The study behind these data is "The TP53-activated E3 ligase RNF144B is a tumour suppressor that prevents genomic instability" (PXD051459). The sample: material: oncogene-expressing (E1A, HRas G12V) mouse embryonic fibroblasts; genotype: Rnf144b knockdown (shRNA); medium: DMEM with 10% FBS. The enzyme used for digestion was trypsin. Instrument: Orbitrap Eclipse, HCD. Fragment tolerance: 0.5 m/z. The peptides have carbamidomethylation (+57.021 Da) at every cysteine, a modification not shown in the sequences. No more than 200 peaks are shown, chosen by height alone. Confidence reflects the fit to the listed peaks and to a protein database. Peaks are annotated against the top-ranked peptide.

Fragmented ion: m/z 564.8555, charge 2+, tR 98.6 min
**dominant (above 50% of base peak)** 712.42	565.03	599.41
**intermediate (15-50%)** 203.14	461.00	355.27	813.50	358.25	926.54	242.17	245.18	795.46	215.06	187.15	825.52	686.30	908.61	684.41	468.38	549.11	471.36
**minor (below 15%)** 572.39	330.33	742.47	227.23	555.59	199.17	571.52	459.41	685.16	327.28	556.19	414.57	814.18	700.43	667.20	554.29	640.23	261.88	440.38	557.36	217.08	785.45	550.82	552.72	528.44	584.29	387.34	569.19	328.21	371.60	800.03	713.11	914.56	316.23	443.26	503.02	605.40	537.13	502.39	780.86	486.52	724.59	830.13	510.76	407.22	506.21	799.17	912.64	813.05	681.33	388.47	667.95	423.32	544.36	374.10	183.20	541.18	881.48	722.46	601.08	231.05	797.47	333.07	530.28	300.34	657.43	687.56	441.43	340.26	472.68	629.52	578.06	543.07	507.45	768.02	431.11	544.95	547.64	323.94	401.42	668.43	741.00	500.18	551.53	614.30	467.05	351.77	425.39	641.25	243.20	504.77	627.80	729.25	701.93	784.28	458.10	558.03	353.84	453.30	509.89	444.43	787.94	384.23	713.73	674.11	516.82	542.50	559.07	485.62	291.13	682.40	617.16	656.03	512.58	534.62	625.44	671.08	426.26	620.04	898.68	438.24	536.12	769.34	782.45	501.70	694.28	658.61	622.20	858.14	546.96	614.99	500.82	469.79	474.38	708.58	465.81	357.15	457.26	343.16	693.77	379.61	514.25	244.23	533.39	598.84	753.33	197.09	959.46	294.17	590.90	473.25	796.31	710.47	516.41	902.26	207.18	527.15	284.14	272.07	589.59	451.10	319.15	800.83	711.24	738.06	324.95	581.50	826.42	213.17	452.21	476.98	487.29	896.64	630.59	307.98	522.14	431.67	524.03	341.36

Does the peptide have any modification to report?
Negative.

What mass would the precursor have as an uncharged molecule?
That works out to 1127.696 Da: (m/z − 1.00728) × 2.

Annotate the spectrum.
| m/z | ion |
|---|---|
| 203.14 | y2 |
| 316.23 | y3 |
| 387.34 | y4 |
| 557.36 | y6 |
| 914.56 | y9 |
| 215.06 | b2 |
| 459.41 | b4 |
| 572.39 | b5 |
| 742.47 | b7 |
| 813.50 | b8 |
| 926.54 | b9 |
| 197.09 | b2-H2O |
| 294.17 | b3-H2O |
| 554.29 | b5-H2O |
| 795.46 | b8-H2O |
| 908.61 | b9-H2O |
| 187.15 | a2 |
| 785.45 | a8 |
| 796.31 | b8-H2O iso1 |

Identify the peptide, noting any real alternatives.
LTPFILGALIA (0.99)

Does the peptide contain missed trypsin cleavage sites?
None were missed.